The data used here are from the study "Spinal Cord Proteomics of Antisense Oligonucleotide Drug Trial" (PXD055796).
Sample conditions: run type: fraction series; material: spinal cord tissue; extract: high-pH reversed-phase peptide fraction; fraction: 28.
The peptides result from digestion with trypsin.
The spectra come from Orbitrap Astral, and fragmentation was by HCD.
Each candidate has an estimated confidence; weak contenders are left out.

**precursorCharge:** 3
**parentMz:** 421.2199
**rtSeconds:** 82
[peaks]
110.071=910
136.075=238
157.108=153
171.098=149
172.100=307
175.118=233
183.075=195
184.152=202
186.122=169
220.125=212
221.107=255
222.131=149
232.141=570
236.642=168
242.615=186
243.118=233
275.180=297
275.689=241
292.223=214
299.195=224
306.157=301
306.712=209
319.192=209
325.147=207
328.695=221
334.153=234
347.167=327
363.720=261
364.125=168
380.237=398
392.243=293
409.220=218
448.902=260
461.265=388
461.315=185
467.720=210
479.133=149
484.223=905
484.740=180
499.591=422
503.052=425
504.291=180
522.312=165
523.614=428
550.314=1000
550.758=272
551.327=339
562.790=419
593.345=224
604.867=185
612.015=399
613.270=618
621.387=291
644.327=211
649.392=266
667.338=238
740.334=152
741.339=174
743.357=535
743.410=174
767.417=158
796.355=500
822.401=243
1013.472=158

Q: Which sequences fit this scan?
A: [TMTpro]-SSAVEHDGR
Posterior probability: 0.99
Could also be: none in contention

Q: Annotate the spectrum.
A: 550.314 [b3] | 110.071 [imm(H)] | 484.223 [y4] | 613.270 [y5] | 232.141 [y2] | 461.265 [b2-H2O] | 347.167 [y3] | 392.243 [b1] | 621.387 [a4] | 649.392 [b4] | 175.118 [y1] | 242.615 [y4++] | 522.312 [a3] | 157.108 [y1-H2O]

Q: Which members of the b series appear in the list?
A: b1, b3 and b4.